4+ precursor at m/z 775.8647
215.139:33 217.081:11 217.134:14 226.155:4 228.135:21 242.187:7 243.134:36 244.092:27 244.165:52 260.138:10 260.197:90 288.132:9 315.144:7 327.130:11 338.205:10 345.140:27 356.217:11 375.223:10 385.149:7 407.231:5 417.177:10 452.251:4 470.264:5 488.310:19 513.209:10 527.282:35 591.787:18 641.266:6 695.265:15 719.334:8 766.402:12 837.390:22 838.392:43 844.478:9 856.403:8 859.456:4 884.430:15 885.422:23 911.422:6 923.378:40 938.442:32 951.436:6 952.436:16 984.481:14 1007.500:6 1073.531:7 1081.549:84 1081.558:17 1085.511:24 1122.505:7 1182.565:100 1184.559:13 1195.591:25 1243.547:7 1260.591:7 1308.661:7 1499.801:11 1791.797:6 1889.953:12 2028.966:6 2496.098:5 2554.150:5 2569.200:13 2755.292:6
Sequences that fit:
* GADTWQEFHKQEFDAKPFGDYDIDIK	highly likely
Modifications: none; Formula: C142H198N34O45; Calculated monoisotopic mass: 3099.4250 Da; Precursor mass error: +1.5 ppm; Backbone bonds with an ion: 10 of 25; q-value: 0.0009
Interpreted peaks: 242.187 [y2-H2O+], 244.092 [b3+], 260.197 [y2+], 327.130 [b4-H2O+], 345.140 [b4+], 375.223 [y3+], 417.177 [PFGD internal], 488.310 [y4+], 513.209 [b5-H2O+], 591.787 [y10++], 641.266 [b6-H2O+], 695.265 [PFGDYD internal], 766.402 [y6+], 938.442 [y8+], 951.436 [b16-NH3++], 1085.511 [y9+], 1182.565 [y10+], 2028.966 [y17+]

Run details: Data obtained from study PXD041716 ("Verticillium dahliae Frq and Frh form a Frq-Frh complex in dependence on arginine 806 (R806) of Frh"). Sample from Verticillium dahliae JR2. Sample conditions: strain: JR2; material: mycelium; medium: simulated xylem medium; time: 2 days; extract: GFP pull-down eluate. Protein digestion was performed with trypsin. MS used: Q Exactive HF. Processing: isotope clusters collapsed and converted to charge 1; other peaks left as measured.